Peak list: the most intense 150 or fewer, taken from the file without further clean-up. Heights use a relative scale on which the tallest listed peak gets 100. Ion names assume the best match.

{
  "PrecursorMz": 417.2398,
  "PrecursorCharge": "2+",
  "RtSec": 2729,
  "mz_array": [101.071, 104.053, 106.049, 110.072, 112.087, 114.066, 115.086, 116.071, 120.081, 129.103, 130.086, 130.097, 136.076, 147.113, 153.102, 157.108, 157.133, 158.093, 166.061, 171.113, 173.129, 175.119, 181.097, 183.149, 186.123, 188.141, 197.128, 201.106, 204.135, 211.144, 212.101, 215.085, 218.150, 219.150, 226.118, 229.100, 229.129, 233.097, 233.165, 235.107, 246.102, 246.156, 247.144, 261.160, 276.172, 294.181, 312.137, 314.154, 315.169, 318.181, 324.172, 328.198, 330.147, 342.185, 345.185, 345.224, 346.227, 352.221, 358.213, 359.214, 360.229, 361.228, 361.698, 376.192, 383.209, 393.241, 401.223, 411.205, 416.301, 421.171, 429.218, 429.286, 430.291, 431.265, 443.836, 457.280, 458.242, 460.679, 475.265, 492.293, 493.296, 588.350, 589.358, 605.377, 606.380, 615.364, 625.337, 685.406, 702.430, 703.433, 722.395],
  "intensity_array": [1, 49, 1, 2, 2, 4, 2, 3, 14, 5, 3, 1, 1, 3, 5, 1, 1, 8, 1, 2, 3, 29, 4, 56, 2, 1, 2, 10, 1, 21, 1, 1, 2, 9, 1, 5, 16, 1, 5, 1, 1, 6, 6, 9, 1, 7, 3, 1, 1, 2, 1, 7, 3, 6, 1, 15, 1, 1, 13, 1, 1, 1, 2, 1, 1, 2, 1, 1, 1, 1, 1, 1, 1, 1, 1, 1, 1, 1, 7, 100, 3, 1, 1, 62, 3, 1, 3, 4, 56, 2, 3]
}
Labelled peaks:
  175.119 y1
  246.156 y2
  345.224 y3
  492.293 y4
  605.377 y5
  702.430 y6
  229.100 b2
  342.185 b3
  157.108 y1-H2O
  158.093 y1-NH3
  229.129 y2-NH3
  328.198 y3-NH3
  475.265 y4-NH3
  588.350 y5-NH3
  685.406 y6-NH3
  324.172 b3-H2O
  201.106 a2
  171.113 VA internal
  183.149 PI-CO internal
  211.144 PI internal
  219.150 FV-CO internal
  233.165 IF-CO internal
  247.144 FV internal
  261.160 IF internal
  318.181 FVA internal
  358.213 PIF internal
  360.229 IFV internal
  431.265 IFVA internal
  457.280 PIFV internal
  104.053 imm(M)
  112.087 imm(R-NH3)
  120.081 imm(F)
  346.227 y3 iso1
  359.214 PIF internal iso1
  361.228 IFV internal iso1
  493.296 y4 iso1
  589.358 y5-NH3 iso1
  606.380 y5 iso1
  703.433 y6 iso1
Possible identities:
1. MPIFVAR: 99%
Modifications: none; Elemental formula: C39H64N10O8S; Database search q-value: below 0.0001; Precursor neutral mass: 832.465 Da

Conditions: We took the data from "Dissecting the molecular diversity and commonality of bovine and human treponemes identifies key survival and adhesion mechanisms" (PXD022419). Recorded for this sample: material: cell pellet. Proteins were digested with trypsin. Tandem mass spectra were obtained on Q Exactive.